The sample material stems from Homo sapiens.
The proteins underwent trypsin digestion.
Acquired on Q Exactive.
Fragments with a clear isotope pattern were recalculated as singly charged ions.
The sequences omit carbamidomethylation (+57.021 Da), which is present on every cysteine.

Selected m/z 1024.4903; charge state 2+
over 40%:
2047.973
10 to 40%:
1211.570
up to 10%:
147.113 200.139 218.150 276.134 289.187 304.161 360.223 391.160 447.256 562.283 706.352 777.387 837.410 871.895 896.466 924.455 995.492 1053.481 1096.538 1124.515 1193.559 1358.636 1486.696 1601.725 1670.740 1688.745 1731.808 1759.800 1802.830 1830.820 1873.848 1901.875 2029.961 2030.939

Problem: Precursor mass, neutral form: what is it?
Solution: Take the m/z, subtract 1.00728, multiply what remains by 2, and you get 2046.966 Da.

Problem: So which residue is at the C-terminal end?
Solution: That is lysine (K).

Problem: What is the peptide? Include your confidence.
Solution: RLYGSEAFATDFQDSAAAK (99%)

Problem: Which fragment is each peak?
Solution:
| m/z | ion |
|---|---|
| 2047.97 | precursor |
| 1211.57 | b11 |
| 218.15 | y2 |
| 447.26 | y5 |
| 1601.73 | b14 |
| 995.49 | b9 |
| 289.19 | y3 |
| 924.46 | b8 |
| 1830.82 | b17 |
| 1358.64 | b12 |
| 147.11 | y1 |
| 1096.54 | b10 |
| 777.39 | b7 |
| 837.41 | y8 |
| 1486.70 | b13 |
| 1759.80 | b16 |
| 1670.74 | b15-H2O |
| 1901.88 | b18 |
| 706.35 | b6 |
| 1688.75 | b15 |
| 360.22 | y4 |
| 1802.83 | a17 |
| 562.28 | y6 |
| 200.14 | y2-H2O |
| 1053.48 | y10 |
| 391.16 | int(DFQ) |
| 1124.52 | y11 |
| 1873.85 | y18-H2O |
| 276.13 | int(FQ) |
| 896.47 | a8 |
| 1193.56 | b11-H2O |

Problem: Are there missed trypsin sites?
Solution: The missed-cleavage count is 1, with no cut after R1.

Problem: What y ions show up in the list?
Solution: y1, y2, y3, y4, y5, y6, y8, y10 and y11.

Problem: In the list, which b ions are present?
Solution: b6, b7, b8, b9, b10, b11, b12, b13, b14, b15, b16, b17 and b18.

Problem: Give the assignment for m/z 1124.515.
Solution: m/z 1124.515, ion y11, the last 11 residues (ATDFQDSAAAK), charge 1+.